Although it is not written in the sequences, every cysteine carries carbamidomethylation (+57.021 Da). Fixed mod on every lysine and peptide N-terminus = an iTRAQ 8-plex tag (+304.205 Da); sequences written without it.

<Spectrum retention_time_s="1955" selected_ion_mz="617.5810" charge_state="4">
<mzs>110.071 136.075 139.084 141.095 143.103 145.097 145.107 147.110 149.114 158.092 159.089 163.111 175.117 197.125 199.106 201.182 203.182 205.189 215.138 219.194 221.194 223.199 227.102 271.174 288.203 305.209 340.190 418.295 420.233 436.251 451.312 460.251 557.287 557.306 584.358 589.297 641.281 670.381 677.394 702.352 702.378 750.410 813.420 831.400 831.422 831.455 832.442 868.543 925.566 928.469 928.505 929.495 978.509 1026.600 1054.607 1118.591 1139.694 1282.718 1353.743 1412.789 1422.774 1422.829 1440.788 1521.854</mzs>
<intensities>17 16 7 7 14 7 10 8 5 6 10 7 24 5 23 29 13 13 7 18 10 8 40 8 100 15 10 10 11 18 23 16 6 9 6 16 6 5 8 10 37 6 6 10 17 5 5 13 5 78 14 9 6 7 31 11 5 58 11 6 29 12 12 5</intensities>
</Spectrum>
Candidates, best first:
1) MKGEIDASVPELEGDLR, 0.99
Mods: only the fixed ones
Calculated mass: 2466.3249 Da
Mass error: -12.2 ppm
Intensity explained: 60%
Bonds covered: 15 of 16
Assignments: {"175.117": "y1", "288.203": "y2", "460.251": "y4", "589.297": "y5", "702.378": "y6", "831.422": "y7", "928.469": "y8", "436.251": "b1", "868.543": "b2", "925.566": "b3", "1054.607": "b4", "584.358": "b5^2", "1282.718": "b6", "1353.743": "b7", "677.394": "b7^2", "1440.788": "b8", "158.092": "y1-NH3", "271.174": "y2-NH3", "813.420": "y7-H2O", "1422.774": "b8-H2O", "1521.854": "b9-H2O", "1412.789": "a8", "199.106": "PE-CO internal", "227.102": "PE internal", "305.209": "intact tag"}

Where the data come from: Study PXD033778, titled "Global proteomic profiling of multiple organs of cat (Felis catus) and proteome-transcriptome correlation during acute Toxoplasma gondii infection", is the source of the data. Species sampled: Felis catus. Recorded for this sample: time: 7 days post-infection. The peptides come from proteins digested with trypsin. MS/MS acquired on TripleTOF 5600.